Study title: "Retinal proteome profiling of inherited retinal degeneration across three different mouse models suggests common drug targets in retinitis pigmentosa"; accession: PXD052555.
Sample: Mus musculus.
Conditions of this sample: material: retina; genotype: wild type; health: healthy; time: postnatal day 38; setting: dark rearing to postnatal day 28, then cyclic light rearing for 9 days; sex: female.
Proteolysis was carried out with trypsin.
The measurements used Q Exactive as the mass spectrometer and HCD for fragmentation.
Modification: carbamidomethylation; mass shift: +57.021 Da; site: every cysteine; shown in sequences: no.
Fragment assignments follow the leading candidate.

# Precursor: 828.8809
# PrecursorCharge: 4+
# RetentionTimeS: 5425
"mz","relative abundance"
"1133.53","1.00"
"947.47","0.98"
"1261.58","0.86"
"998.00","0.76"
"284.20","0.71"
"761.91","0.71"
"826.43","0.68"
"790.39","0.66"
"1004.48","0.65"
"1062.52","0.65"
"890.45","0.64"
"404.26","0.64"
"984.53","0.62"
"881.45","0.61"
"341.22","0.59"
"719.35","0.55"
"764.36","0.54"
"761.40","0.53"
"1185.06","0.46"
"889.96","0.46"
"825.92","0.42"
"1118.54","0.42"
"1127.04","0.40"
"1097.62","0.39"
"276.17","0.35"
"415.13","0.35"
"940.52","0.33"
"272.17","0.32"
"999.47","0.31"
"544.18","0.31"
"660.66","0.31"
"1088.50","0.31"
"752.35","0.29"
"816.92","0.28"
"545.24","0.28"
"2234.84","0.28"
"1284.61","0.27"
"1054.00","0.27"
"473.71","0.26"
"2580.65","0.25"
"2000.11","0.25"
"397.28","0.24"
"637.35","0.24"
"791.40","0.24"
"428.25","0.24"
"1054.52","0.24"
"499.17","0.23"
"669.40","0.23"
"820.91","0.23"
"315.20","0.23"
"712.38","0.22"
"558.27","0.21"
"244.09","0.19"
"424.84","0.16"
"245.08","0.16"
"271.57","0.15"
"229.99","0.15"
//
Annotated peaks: 404.26 is y3, 637.35 is y10^2, 761.40 is y12^2, 825.92 is y13^2, 889.96 is y14^2, 947.47 is y15^2, 998.00 is y16^2, 1062.52 is y17^2, 1127.04 is y18^2, 999.47 is y25^3, 545.24 is b5, 816.92 is y13-H2O^2, 881.45 is y14-NH3^2, 1054.00 is y17-NH3^2, 1118.54 is y18-NH3^2, 415.13 is b4-NH3, 761.91 is y12^2 13C, 826.43 is y13^2 13C, 890.45 is y14^2 13C
Candidate: QGMDLSANQDEETDQETFQLEIDRDTRK - fairly confident, 90%
Modifications: none
Formula: C134H214N40O56S
Monoisotopic mass: 3311.4848 Da
Precursor error: +2.9 ppm
Bonds covered: 11 of 27
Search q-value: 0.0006
Protein's organism: Mus musculus
Observed mass: 3311.494 Da
Residues the ladder does not order: Q1-M3, D4-L5, S6-D10, T17-F18, Q19-D25, T26-K28